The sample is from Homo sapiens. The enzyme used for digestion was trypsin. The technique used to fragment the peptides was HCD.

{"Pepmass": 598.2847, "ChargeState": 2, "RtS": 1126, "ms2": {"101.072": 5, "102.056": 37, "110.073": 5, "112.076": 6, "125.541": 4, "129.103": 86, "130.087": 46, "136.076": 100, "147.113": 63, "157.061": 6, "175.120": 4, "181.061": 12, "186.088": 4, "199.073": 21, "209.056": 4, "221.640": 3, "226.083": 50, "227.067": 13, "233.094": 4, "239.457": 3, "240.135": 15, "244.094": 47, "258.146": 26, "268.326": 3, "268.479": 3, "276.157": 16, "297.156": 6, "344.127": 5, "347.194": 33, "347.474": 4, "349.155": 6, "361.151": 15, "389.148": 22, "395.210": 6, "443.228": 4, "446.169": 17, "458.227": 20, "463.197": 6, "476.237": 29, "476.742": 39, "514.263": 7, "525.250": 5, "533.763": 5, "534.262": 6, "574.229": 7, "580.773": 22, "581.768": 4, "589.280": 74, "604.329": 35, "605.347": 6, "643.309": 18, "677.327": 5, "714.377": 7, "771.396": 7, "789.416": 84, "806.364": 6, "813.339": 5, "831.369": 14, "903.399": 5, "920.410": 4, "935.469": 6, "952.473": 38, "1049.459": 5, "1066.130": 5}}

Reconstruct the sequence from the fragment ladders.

For precursor m/z 598.2847 and charge 2+: neutral mass 1194.555 Da.

y series from the C-terminal end, starting value H2O + H+ (19.018):
y1 147.113: +128.095 = K
y2 276.157: +129.044 = E
y3 347.194: +71.037 = A
y4 476.237: +129.043 = E
y5 604.329: +128.092 = K
y7 789.416: +185.087 = possibly A + N, or G + Q
y8 952.473: +163.057 = Y
From the end of the y ladder to the whole peptide (MH+): 243.09 = possibly D + Q, or E + N, or G + W

b series from the N-terminal end, starting value H+ (1.007):
b2 244.094: +243.087 = possibly D + Q, or E + N, or G + W
b? 920.410: +676.316 = unidentified residues
b? 1049.459: +129.049 = E
Beyond the last b ion, up to the whole peptide (MH+, less water): 128.09 = K

Reading, N- to C-terminus: {243.087}Y{185.087}KEAEK (unresolved stretches are given as masses).

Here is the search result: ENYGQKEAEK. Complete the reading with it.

The gap of 243.087 is EN, calculated 243.086.
The gap of 185.087 is GQ, calculated 185.080.
Its calculated mass is 1194.552 Da, and the precursor gives 1194.555.

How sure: high, 99%
Ions assigned:
101.072  immonium Q
102.056  a1
129.103  y1-H2O
130.087  y1-NH3
136.076  immonium Y
147.113  y1
186.088  int GQ
226.083  b2-H2O
227.067  b2-NH3
244.094  b2
258.146  y2-H2O
276.157  y2
347.194  y3
349.155  int YGQ
389.148  b3-H2O
395.210  y7++
443.228  int GQKE
446.169  b4-H2O
458.227  y4-H2O
463.197  int NYGQ
476.237  y4
476.742  y8++
525.250  y9-NH3++
533.763  y9++
534.262  y9++ isotope
574.229  b5-H2O
589.280  precursor-H2O++
604.329  y5
714.377  y6-H2O
771.396  y7-H2O
789.416  y7
831.369  b7-H2O
920.410  b8
952.473  y8
1049.459  b9